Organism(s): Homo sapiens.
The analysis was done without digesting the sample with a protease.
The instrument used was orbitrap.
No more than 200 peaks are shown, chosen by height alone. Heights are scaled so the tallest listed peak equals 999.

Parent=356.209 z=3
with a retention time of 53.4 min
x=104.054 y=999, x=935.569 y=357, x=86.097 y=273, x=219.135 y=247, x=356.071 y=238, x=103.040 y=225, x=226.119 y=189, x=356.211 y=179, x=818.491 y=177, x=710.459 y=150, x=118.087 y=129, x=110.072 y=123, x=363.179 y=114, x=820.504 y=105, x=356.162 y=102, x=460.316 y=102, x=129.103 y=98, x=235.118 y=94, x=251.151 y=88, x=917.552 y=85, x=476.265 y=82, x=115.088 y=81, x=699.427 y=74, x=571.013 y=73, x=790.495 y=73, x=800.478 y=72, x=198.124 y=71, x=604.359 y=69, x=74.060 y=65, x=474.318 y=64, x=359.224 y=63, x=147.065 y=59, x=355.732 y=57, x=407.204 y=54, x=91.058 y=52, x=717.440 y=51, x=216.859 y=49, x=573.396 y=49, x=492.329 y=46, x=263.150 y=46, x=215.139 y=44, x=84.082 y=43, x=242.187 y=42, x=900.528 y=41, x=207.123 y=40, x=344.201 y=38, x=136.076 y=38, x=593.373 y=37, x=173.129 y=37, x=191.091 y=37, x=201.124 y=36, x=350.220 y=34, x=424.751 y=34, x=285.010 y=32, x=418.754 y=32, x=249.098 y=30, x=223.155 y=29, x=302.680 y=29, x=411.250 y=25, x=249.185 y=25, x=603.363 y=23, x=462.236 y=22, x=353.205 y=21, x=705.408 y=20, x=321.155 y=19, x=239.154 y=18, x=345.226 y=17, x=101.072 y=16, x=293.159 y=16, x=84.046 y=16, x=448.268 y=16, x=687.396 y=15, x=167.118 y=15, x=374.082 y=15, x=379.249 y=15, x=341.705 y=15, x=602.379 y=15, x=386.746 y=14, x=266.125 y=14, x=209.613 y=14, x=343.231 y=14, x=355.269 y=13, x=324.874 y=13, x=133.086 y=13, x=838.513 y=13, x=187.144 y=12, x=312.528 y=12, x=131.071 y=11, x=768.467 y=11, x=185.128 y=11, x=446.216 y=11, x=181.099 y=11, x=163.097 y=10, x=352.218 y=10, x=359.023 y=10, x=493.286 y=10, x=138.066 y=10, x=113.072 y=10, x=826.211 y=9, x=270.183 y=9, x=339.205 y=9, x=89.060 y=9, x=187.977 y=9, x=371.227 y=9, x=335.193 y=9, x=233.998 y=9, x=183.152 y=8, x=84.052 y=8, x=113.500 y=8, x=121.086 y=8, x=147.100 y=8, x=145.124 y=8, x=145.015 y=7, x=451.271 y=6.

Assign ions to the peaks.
{"118.087": "y(1)", "219.135": "y(2)", "460.316": "y(4)", "573.396": "y(5)", "710.459": "y(6)", "838.513": "y(7)", "935.569": "y(8)", "312.528": "y(8)+++", "424.751": "b(7)++", "201.124": "y(2)-H2O", "820.504": "y(7)-H2O", "411.250": "y(7)-NH3++", "917.552": "y(8)-H2O", "356.211": "p+++", "187.144": "internal-IT-CO", "198.124": "internal-PQ-CO", "215.139": "internal-IT", "223.155": "internal-HI-CO", "226.119": "internal-PQ", "242.187": "internal-IK", "251.151": "internal-HI", "266.125": "internal-QH", "355.269": "internal-IKI", "363.179": "internal-PQH", "379.249": "internal-HIK", "476.265": "internal-PQHI", "492.329": "internal-HIKI", "604.359": "internal-PQHIK", "717.440": "internal-PQHIKI", "74.060": "Imm-T", "84.046": "Imm-Q-NH3", "84.082": "Imm-K-NH3", "86.097": "Imm-L/I", "101.072": "Imm-Q", "104.054": "Imm-M", "110.072": "Imm-H"}

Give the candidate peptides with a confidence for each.
MPQHIKITV
Confidence: 0.99